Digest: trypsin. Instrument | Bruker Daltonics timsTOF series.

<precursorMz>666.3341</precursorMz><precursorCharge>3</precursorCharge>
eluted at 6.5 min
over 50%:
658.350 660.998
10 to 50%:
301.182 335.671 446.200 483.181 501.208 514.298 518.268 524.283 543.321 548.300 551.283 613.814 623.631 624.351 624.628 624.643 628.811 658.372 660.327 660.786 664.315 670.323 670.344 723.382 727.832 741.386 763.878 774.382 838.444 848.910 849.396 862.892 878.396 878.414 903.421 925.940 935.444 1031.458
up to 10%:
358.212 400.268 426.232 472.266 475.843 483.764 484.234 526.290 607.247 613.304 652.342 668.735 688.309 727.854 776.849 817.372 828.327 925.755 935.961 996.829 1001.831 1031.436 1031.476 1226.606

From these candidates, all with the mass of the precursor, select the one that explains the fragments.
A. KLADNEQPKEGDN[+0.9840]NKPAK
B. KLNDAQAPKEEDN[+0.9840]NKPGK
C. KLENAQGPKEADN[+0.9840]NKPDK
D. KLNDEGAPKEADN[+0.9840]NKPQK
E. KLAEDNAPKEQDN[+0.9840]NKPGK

Candidate B, KLNDAQAPKEEDN[+0.9840]NKPGK.

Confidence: very strong
Labelled peaks: y6 = 658.350, y16²⁺ = 878.414, b13²⁺ = 727.832, y5 = 543.321, b7 = 741.386, b12²⁺ = 670.323, prec-H2O³⁺ = 660.327, b15²⁺ = 848.910, b8 = 838.444, y3 = 301.182, y17³⁺ = 623.631, y12²⁺ = 664.315, b7-H2O = 723.382, y14²⁺ = 763.878, b5-H2O = 524.283, b6 = 670.344, y11²⁺ = 628.811, b17²⁺ = 925.940, b10²⁺ = 548.300, y9 = 1031.458, b9²⁺ = 483.764, y5-NH3 = 526.290, b6-H2O = 652.342, internal PKEE = 484.234, internal APKE = 426.232